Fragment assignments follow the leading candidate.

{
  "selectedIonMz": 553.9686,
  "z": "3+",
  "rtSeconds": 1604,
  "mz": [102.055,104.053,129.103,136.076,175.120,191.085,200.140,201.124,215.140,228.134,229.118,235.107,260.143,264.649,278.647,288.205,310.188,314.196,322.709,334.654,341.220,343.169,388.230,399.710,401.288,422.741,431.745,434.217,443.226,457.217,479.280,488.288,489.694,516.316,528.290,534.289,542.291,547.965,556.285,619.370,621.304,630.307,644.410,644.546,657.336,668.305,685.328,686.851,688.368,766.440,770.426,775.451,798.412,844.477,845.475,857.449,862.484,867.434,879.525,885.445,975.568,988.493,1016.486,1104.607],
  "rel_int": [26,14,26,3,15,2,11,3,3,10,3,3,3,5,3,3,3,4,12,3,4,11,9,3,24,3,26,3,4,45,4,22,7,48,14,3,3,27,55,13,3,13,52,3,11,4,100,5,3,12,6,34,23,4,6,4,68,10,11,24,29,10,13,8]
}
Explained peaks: y1 = 175.120, y2 = 288.205, y3 = 401.288, y4 = 516.316, y5 = 644.410, y5++ = 322.709, y6 = 775.451, y6++ = 388.230, y7 = 862.484, y7++ = 431.745, y8 = 975.568, y8++ = 488.288, y9 = 1104.607, b4 = 457.217, b5 = 556.285, b5++ = 278.647, b6 = 685.328, b7 = 798.412, b7++ = 399.710, b8 = 885.445, b8++ = 443.226, b9 = 1016.486, b11++ = 630.307, b12++ = 686.851, y5-NH3++ = 314.196, y7-H2O = 844.477, y7-H2O++ = 422.741, y8-H2O++ = 479.280, b6-NH3 = 668.305, b6-NH3++ = 334.654, b8-H2O = 867.434, b8-H2O++ = 434.217, b11-H2O++ = 621.304, a5 = 528.290, a6 = 657.336, a8 = 857.449, a9 = 988.493, precursor-H2O+++ = 547.965, internal LS = 201.124, internal VE = 229.118, internal MK = 260.143, immonium E = 102.055, immonium M = 104.053
Hits:
1. RGENVELSMKDLIR (prob. 50%)
2. RGENVEISMKDLIR (prob. 50%)

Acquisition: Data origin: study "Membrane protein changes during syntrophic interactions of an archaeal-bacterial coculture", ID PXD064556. Species in the dataset: Nitratidesulfovibrio vulgaris str. Hildenborough and Methanococcus maripaludis S2. Experimental condition: treatment: monoculture; material: whole cells; medium: CCMA medium, anaerobic, 37 °C; time: stationary phase. The protease here was trypsin. MS instrument: Orbitrap Exploris 480 | fragmentation: HCD.